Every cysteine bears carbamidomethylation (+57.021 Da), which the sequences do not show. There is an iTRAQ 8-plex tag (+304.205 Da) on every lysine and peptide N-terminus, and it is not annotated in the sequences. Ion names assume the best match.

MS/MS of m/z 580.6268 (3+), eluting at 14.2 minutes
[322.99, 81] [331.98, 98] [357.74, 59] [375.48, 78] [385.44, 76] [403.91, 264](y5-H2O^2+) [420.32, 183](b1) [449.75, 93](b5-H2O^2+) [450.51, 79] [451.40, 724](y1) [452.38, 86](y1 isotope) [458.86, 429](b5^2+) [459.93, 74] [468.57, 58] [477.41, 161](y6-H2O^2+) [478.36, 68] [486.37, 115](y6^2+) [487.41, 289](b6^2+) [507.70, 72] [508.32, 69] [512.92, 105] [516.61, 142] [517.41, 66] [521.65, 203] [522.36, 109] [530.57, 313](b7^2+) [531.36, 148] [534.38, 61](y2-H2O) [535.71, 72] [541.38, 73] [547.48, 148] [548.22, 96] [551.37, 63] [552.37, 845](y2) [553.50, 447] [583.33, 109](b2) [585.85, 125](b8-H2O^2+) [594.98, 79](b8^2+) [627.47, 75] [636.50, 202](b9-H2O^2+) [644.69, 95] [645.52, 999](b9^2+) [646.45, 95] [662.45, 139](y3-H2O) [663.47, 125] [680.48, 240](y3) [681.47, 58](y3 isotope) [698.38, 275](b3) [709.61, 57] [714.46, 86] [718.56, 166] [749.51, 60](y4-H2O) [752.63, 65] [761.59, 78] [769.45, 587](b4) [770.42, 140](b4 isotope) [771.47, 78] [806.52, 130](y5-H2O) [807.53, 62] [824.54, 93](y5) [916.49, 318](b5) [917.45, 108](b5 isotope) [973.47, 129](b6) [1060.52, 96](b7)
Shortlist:
- DYDAM[+15.9949]GSQTK (prob. 99%)
Mods: oxidation on M5 | Theoretical neutral mass: 1738.8657 Da | Precursor mass error: -4.1 ppm | Backbone bonds with an ion: 9 of 9 | Measured neutral mass: 1738.859 Da | Residues whose order the peaks leave open: none

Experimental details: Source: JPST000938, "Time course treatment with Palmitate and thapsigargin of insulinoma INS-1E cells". The sample was obtained from Rattus rattus. Sample details: material: INS-1E insulinoma cells; strain: INS-1E. The protein sample was treated with trypsin for digestion. MS/MS on LTQ Orbitrap Velos, fragmentation by CID. The fragment scans are low resolution (about ±0.5 m/z).